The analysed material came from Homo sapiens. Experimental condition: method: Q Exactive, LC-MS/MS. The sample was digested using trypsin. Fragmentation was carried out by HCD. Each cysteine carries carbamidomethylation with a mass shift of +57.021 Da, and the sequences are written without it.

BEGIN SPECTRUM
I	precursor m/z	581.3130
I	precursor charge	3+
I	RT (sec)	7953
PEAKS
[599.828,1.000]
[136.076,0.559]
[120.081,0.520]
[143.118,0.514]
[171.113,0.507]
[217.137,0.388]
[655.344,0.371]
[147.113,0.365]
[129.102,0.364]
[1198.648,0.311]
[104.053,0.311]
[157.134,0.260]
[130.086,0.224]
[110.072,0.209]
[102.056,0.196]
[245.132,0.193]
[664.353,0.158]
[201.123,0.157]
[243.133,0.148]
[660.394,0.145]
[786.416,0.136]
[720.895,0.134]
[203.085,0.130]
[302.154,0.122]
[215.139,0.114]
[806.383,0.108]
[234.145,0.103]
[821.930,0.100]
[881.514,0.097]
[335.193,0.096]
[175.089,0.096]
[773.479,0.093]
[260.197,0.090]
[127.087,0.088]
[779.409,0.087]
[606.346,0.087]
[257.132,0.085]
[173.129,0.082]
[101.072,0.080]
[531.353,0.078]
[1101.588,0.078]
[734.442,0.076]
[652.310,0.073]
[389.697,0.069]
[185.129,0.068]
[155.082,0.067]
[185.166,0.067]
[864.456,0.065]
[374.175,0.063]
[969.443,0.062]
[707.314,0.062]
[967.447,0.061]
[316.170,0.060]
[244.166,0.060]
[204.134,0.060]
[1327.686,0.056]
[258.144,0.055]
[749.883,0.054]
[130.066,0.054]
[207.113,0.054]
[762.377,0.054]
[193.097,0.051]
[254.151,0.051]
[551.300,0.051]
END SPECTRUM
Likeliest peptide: VAMIEPGYFKTAVTSK
Match confidence: high
Modified residues: none | Calculated monoisotopic mass: 1740.9120 Da | Explained intensity: 78% | Protein: Retinol dehydrogenase 16 (RDH16, O75452) | Position in protein: 201-216 | Species: Homo sapiens | Observed mass: 1740.917 Da | Order not fixed by the main ion series: G7-Y8, T11-V13
Explained peaks:
Imm-E: 102.056
Imm-M: 104.053
Imm-F: 120.081
internal-PG-CO: 127.087
y1-H2O+: 129.102
y1-NH3+: 130.086
Imm-Y: 136.076
a2+: 143.118
y1+: 147.113
internal-PG: 155.082
b2+: 171.113
internal-VT-CO: 173.129
internal-AM-CO: 175.089
internal-VT: 201.123
internal-AM: 203.085
internal-IE-CO: 215.139
internal-MI-CO: 217.137
y2+: 234.145
internal-IE: 243.133
internal-MI: 245.132
b3+: 302.154
internal-AMI: 316.170
y3+: 335.193
internal-MIE: 374.175
y10++: 551.300
y11++: 599.828
y6+: 606.346
y12-H2O++: 655.344
y12++: 664.353
y13++: 720.895
y7+: 734.442
y14++: 786.416
y15++: 821.930
y8+: 881.514
y10+: 1101.588
y11+: 1198.648
y12+: 1327.686